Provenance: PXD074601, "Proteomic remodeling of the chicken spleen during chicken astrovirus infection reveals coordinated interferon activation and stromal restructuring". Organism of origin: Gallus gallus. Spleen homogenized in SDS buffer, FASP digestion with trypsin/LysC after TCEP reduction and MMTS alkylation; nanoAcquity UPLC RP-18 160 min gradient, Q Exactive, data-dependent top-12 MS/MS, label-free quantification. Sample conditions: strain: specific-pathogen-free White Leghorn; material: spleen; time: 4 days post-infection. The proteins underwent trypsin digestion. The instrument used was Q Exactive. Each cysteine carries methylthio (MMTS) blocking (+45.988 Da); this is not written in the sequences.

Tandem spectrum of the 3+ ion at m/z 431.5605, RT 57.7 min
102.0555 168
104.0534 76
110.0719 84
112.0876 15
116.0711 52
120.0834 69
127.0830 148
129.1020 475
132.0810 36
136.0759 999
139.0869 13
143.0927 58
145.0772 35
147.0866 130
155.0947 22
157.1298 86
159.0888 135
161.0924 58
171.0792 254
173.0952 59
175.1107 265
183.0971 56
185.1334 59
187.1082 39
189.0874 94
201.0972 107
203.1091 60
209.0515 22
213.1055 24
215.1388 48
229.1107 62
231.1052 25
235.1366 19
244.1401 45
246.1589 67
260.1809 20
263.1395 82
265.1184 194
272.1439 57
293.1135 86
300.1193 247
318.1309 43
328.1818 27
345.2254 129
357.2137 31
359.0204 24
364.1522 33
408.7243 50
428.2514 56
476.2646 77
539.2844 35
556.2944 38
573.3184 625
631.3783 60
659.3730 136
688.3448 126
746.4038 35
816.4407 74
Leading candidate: YEALKDPMVAR
Assignment confidence: high, 99%
Elemental formula: C57H93N15O17S
Theoretical neutral mass: 1291.6595 Da
Precursor mass error: +0.2 ppm
Share of listed intensity explained: 45%
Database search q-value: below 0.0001
Species: Gallus gallus
Measured neutral mass: 1291.660 Da
Residues whose order the peaks leave open: Y1-E2, A10-R11
Peak identities: Y immonium 136.0759, y5 573.3184, a2 265.1184, E immonium 102.0555, y3 345.2254, y6 688.3448, b2 293.1135, y4 476.2646, M immonium 104.0534, y7 816.4407, y2 246.1589, internal-ALKD 428.2514, y7(2+) 408.7243, y5-17 556.2944, b3 364.1522, internal-LKD 357.2137, R-17 immonium 112.0876